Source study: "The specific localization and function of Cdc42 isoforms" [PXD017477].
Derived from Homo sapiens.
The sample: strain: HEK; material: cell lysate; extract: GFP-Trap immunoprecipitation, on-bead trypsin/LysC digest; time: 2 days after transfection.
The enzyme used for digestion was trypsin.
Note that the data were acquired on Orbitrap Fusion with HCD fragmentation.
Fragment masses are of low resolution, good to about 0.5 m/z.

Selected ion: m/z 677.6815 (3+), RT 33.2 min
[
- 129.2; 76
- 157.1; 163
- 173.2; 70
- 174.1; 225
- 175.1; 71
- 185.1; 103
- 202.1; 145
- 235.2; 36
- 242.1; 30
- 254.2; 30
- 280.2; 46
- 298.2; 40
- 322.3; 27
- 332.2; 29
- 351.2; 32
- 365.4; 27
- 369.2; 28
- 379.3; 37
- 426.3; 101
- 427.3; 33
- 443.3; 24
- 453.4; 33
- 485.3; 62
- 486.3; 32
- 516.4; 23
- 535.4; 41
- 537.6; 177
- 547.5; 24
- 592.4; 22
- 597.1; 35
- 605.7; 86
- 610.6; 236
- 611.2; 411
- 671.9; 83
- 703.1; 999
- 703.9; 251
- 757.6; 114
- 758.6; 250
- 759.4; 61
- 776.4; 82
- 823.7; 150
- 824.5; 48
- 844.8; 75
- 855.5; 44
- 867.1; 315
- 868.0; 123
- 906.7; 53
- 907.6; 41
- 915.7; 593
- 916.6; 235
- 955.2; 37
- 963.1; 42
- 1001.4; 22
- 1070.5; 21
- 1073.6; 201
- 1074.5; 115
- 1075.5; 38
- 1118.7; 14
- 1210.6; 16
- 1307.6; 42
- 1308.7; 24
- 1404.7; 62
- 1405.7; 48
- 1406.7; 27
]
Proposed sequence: NSPSLQPPHPGSSTPTLASR 0.99
Modified residues: none
Chemical formula: C86H139N27O30
Precursor error: +2.2 ppm
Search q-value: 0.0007
Taxon: Homo sapiens
Neutral mass: 2030.023 Da
Ions assigned: 1073.6 y(11), 537.6 y(11)^2+, 1210.6 y(12), 605.7 y(12)^2+, 1307.6 y(13), 1404.7 y(14), 703.1 y(14)^2+, 823.7 y(16)^2+, 867.1 y(17)^2+, 915.7 y(18)^2+, 202.1 b(2), 157.1 y(1)-18, 185.1 b(2)-17, 369.2 b(4)-17, 174.1 a(2), 671.9 prec-18^3+, 1074.5 y(11) isotope, 1308.7 y(13) isotope, 1405.7 y(14) isotope